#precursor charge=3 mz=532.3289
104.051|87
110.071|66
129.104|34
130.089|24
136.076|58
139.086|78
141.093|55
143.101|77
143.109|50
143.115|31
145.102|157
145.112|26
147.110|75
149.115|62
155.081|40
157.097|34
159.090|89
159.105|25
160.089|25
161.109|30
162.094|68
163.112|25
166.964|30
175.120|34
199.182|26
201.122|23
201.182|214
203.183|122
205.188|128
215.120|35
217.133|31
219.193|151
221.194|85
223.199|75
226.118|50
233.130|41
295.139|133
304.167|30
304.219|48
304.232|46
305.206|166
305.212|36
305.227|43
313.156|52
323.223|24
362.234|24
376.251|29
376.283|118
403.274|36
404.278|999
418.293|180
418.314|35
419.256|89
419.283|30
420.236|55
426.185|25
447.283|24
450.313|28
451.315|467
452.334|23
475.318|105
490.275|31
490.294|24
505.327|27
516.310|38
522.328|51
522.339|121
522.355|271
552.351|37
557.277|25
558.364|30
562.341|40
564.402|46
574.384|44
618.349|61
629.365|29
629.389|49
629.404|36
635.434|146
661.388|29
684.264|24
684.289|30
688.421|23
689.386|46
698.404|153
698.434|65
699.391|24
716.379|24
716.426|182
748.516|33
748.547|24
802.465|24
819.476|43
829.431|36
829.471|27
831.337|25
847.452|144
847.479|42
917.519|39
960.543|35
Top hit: (itraq8)-VPGASMLLAK(itraq8) (high)
Formula: C58[13C]14H127N17[15N]2O18S | Calculated mass: 1593.9738 Da | Share of listed intensity explained: 39% | Bond coverage: 7 of 9 | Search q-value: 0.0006 | Source protein: methylmalonate-semialdehyde dehydrogenase (CoA acylating) (ALDH6A1, A0ABI8AAA9) | Location: 249-258 | Taxon: Felis catus | Residues the ladder does not order: P2-A4
Explained peaks: [(451.315, "y1"), (522.355, "y2"), (635.434, "y3"), (748.516, "y4"), (404.278, "b1"), (629.389, "b4"), (716.426, "b5"), (847.452, "b6"), (960.543, "b7"), (505.327, "y2-17"), (698.404, "b5-18"), (376.283, "a1"), (688.421, "a5"), (226.118, "internal-PGA"), (104.051, "immonium M"), (305.212, "intact tag")]

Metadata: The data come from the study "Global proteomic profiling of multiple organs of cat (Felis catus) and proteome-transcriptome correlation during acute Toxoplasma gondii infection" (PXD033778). The specimen is from Felis catus. Recorded for this sample: time: 7 days post-infection. Digestion protease: trypsin. Acquisition instrument: TripleTOF 5600.